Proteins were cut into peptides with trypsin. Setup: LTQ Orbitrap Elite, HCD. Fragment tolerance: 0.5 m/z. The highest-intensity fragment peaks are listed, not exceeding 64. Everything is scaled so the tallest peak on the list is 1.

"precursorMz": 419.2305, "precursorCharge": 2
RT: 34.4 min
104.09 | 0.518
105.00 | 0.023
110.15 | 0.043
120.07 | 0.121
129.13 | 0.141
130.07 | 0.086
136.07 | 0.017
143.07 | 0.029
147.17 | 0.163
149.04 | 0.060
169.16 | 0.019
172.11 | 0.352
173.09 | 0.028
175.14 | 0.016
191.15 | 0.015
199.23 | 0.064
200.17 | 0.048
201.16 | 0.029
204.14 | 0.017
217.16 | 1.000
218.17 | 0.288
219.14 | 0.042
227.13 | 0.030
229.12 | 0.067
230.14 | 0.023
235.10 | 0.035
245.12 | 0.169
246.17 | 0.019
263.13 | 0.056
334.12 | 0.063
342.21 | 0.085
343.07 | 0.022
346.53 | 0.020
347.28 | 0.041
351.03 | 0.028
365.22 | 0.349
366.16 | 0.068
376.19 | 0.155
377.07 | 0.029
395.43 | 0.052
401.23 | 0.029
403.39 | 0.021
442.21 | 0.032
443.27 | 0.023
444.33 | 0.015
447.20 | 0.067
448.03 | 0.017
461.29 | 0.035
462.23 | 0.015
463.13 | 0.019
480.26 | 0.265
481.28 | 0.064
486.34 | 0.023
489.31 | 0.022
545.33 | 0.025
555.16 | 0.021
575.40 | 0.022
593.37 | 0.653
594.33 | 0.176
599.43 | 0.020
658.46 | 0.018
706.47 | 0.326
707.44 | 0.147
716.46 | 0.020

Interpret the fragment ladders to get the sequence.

With m/z 419.2305 and charge 2+, the precursor has a neutral mass of 836.446 Da.

y ions: C-terminus first, starting mass water plus a proton (19.018):
y1 147.17: +128.15 = K/Q
y2 218.17: +71.00 = A
y3 365.22: +147.05 = F
y4 480.26: +115.04 = D
y5 593.37: +113.11 = L/I
y6 706.47: +113.10 = L/I
Subtract the last y ion from the whole peptide (MH+): 130.98 = M

Record: peptide MLIDFAK, matched; mass 836.447 Da, calculated. The mass differences alone cannot distinguish L from I or K from Q.

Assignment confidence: confident
Fragment annotation: 217.16 -> a2, 593.37 -> y5, 365.22 -> y3, 706.47 -> y6, 218.17 -> y2, 480.26 -> y4, 594.33 -> y5 13C, 245.12 -> b2, 147.17 -> y1, 707.44 -> y6 13C, 129.13 -> y1-H2O, 120.07 -> immonium F, 366.16 -> y3 13C, 481.28 -> y4 13C, 347.28 -> y3-H2O, 227.13 -> b2-H2O, 575.40 -> y5-H2O